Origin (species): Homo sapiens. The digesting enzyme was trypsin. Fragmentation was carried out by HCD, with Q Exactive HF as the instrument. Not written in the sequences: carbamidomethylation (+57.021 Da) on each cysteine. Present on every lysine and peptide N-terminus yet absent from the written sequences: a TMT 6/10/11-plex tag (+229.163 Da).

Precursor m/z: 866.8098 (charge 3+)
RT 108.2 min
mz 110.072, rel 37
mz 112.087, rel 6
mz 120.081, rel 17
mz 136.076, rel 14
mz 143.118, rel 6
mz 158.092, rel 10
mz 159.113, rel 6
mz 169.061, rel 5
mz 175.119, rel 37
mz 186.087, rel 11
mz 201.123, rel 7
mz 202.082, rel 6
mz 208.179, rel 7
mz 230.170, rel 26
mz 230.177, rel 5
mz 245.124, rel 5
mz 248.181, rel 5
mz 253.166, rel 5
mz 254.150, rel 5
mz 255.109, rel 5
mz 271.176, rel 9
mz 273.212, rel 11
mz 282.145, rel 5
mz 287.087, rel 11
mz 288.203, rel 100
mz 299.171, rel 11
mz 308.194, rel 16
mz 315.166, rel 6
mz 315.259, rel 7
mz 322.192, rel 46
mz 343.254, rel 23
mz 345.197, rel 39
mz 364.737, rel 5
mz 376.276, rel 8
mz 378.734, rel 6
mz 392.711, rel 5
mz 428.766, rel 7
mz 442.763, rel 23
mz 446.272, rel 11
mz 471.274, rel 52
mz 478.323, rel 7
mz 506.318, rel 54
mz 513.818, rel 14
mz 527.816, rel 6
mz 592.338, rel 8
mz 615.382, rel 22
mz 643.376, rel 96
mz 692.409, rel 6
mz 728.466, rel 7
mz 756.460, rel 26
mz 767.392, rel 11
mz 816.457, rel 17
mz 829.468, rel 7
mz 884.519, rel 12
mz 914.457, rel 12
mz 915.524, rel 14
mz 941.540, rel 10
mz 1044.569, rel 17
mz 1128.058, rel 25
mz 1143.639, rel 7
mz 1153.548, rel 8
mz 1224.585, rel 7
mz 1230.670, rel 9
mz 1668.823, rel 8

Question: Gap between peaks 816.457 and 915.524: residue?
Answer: The gap is 99.067, which matches valine (V), residue mass 99.068.

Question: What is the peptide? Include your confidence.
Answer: LYHIQGIEGQSVEVSNIVDIR
Estimated probability: 99%

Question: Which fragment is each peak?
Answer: y1 at 175.12, y2 at 288.20, y5 at 615.38, y5++ at 308.19, y7 at 816.46, y8 at 915.52, y9 at 1044.57, y10 at 1143.64, y11 at 1230.67, b1 at 343.25, b2 at 506.32, b3 at 643.38, b3++ at 322.19, b4 at 756.46, b4++ at 378.73, b5 at 884.52, b5++ at 442.76, b6 at 941.54, b6++ at 471.27, b7++ at 527.82, b8++ at 592.34, y1-NH3 at 158.09, y2-NH3 at 271.18, a1 at 315.26, a2 at 478.32, a4 at 728.47, int(QG) at 186.09, int(SN) at 202.08, int(IQG) at 299.17, int(QSV) at 315.17, imm H at 110.07, imm R-NH3 at 112.09, imm Y at 136.08, cleaved tag at 230.17